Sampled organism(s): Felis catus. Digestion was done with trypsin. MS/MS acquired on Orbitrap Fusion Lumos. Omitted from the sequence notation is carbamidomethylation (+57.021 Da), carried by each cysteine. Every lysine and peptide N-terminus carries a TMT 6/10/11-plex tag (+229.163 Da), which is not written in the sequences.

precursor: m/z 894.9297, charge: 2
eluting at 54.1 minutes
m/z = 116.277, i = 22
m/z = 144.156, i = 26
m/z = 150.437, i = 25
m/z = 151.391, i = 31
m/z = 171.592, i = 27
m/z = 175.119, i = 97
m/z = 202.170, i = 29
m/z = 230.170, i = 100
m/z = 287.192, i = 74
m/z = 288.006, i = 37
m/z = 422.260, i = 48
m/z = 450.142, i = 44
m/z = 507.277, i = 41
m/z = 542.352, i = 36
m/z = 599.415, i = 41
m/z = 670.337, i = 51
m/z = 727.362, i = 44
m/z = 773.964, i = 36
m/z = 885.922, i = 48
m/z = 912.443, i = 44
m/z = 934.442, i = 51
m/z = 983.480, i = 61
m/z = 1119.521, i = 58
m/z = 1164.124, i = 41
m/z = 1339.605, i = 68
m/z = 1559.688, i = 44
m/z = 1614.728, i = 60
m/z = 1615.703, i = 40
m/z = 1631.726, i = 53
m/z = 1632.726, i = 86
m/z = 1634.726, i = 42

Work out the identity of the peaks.
175.119 (y1), 934.442 (y9), 1119.521 (y11), 1339.605 (y13), 287.192 (b1), 507.277 (b3), 670.337 (b4), 727.362 (b5), 912.443 (b7), 983.480 (b8), 1614.728 (b14), 422.260 (a2), 885.922 (prec-H2O 2+), 230.170 (cleaved tag)

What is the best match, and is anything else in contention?
GYGYGQGAGTLNMDR, probability 99%

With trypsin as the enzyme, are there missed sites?
No, none.

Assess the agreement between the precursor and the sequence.
Computed m/z 894.9305, giving -0.9 ppm error.

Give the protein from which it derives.
Cysteine and glycine-rich protein 2 (CSRP2, A0ABI7WVF4), residues 82 to 96.